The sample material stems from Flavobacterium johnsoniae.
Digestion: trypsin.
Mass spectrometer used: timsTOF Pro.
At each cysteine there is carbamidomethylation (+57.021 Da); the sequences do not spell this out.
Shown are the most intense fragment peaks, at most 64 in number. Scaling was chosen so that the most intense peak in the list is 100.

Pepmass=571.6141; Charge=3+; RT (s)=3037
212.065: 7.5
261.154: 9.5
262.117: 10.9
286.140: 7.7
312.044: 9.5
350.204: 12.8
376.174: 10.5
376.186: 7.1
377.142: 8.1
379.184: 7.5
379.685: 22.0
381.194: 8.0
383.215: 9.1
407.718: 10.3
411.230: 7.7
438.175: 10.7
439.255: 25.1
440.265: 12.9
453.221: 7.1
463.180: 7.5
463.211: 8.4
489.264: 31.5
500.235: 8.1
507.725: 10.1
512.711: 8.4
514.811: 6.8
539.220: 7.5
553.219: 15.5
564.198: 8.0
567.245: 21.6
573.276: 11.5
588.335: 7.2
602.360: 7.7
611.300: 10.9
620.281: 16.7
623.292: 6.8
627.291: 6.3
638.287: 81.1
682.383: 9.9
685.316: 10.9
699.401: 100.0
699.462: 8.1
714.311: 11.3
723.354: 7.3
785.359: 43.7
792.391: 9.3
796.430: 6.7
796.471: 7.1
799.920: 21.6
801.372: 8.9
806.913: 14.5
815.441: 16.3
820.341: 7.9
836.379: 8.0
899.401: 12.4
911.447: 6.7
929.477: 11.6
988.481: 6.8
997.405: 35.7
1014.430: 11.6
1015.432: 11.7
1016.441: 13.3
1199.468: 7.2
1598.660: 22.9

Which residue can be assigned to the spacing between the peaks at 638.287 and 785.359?
Taking the difference yields 147.072, in agreement with phenylalanine (F), residue mass 147.068.

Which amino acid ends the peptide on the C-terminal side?
Lysine, i.e. K.

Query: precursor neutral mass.
Computed: 1711.820 Da. Method: (m/z − 1.00728) × 3.

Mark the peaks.
* 261.154 = y2 +NK
* 376.186 = y3 +D
* 489.264 = y4 +I
* 602.360 = y5 +L
* 699.401 = y6 +P
* 350.204 = y6^2
* 407.718 = y7^2 +D
* 567.245 = b6
* 638.287 = b7 +A
* 785.359 = b8 +F
* 899.401 = b9 +N
* 1014.430 = b10 +D
* 507.725 = b10^2
* 682.383 = y6-NH3
* 796.430 = y7-H2O
* 911.447 = y8-NH3
* 620.281 = b7-H2O
* 997.405 = b10-NH3
* 262.117 = internal FN
* 286.140 = internal VDA
* 377.142 = internal FND
* 439.255 = internal DPLI
* 1015.432 = b10+i
* 1016.441 = b10+2i

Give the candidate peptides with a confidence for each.
ASGHVDAFNDPLIDNK
Estimated confidence: 99%

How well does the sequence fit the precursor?
The computed m/z is 571.6128; the error is therefore +2.3 ppm.